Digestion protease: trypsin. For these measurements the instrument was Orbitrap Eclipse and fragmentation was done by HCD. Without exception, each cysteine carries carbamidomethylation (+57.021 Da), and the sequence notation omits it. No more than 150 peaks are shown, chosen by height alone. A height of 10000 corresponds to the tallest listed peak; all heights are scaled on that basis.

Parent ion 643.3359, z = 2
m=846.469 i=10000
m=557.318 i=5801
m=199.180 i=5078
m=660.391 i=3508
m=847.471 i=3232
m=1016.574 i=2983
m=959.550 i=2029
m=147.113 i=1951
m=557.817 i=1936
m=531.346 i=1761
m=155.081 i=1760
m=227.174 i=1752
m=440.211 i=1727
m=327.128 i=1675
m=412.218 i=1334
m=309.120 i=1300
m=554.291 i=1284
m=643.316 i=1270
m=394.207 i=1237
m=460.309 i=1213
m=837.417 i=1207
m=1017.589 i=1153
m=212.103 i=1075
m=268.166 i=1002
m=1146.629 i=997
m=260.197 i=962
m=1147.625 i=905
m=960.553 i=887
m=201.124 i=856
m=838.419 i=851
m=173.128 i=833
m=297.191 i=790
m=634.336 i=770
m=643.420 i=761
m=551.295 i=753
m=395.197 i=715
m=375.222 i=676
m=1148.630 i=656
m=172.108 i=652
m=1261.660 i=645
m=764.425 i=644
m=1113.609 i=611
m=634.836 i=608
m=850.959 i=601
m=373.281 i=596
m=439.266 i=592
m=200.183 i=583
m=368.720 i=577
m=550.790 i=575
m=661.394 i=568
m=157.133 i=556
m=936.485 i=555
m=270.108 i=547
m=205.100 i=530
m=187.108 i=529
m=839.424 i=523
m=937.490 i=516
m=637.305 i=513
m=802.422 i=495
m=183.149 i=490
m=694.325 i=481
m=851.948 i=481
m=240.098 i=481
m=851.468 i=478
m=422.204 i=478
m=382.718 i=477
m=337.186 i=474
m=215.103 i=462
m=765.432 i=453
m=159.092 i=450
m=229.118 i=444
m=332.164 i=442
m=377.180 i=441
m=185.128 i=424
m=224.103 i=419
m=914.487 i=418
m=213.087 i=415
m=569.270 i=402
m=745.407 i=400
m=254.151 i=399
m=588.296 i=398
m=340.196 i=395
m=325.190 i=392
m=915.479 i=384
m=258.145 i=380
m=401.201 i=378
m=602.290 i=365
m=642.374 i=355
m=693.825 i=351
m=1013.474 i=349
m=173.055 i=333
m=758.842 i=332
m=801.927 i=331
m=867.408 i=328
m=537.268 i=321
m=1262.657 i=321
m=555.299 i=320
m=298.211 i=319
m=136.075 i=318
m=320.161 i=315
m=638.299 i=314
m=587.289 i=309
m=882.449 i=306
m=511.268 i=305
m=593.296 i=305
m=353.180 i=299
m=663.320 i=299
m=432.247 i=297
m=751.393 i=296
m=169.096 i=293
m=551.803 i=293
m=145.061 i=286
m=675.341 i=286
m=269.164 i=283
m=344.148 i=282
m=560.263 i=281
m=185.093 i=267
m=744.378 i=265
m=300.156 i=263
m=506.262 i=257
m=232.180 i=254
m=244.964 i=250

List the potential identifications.
DGPGLWEASLLK
Reliability: highly likely, 90%

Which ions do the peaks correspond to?
145.061 (a2), 147.113 (y1), 155.081 (internal GP), 159.092 (Imm-W), 173.055 (b2), 173.128 (internal SL-CO), 201.124 (internal SL), 212.103 (internal GPG), 260.197 (y2), 268.166 (internal PGL), 270.108 (b3), 309.120 (b4-H2O), 327.128 (b4), 373.281 (y3), 401.201 (internal EASL), 412.218 (a5), 422.204 (b5-H2O), 440.211 (b5), 460.309 (y4), 531.346 (y5), 557.318 (y10^2), 557.817 (y10^2 13C), 634.336 (parent-H2O^2), 634.836 (parent-H2O^2 13C), 660.391 (y6), 661.394 (y6 13C), 846.469 (y7), 847.471 (y7 13C), 959.550 (y8), 960.553 (y8 13C), 1016.574 (y9)
Probable co-eluting peptide: ILPNKVDPLVSLMMVEK, charge 3, m/z 642.70; its peaks: 227.174 (b2), 375.222 (y3), 506.262 (y4), 637.305 (y5), 837.417 (y7), 936.485 (y8), 1146.629 (y10)